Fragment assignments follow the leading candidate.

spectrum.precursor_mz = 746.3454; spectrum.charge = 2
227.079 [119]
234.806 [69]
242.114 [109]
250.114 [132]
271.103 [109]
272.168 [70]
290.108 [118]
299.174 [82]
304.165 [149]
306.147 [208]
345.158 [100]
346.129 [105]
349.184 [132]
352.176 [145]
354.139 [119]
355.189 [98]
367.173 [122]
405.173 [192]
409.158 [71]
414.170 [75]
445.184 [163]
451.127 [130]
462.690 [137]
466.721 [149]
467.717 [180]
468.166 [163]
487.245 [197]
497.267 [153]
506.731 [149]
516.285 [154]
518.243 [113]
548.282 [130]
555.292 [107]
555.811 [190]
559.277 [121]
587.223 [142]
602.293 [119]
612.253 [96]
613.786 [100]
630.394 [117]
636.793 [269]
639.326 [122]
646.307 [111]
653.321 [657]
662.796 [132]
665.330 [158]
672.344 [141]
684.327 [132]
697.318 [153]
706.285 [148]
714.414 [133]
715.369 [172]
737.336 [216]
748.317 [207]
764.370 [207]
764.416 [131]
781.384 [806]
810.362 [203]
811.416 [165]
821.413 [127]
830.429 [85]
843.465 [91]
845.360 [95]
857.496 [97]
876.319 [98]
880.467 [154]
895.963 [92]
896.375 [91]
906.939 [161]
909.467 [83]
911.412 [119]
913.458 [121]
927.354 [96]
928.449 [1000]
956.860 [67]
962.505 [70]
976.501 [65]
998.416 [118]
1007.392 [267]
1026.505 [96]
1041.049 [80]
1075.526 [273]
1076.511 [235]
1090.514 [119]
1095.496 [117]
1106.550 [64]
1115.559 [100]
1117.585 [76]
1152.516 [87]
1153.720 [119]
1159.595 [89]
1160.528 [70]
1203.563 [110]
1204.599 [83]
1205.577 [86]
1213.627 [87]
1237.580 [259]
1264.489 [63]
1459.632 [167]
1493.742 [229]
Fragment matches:
m/z 304.17: y2
m/z 653.32: y5
m/z 781.38: y6
m/z 928.45: y7
m/z 1075.53: y8
m/z 1203.56: y9
m/z 602.29: y9^2
m/z 548.28: y4-H2O
m/z 764.37: y6-NH3
m/z 911.41: y7-NH3
m/z 636.79: y10-H2O^2
m/z 271.10: b3-H2O
m/z 737.34: precursor-H2O^2
Proposed peptide: NSSQFFQSYVER [very high, 99%]
Mods: none | Theoretical neutral mass: 1490.6790 Da | Share of listed intensity explained: 28% | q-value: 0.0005 | From protein: Cytoskeleton-associated protein 5 (Ckap5, A2AGT5) | Residues: 1871-1882 | Species: Mus musculus

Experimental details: This one is from Mus musculus. Recorded for this sample: material: sperm from caudal epididymis; time: 8 weeks old; multiplexed genotypes: Tmem232 knockout and wild type. Enzyme: trypsin. Note that the instrument was timsTOF Pro. Fragments with a clear isotope pattern were recalculated as singly charged ions.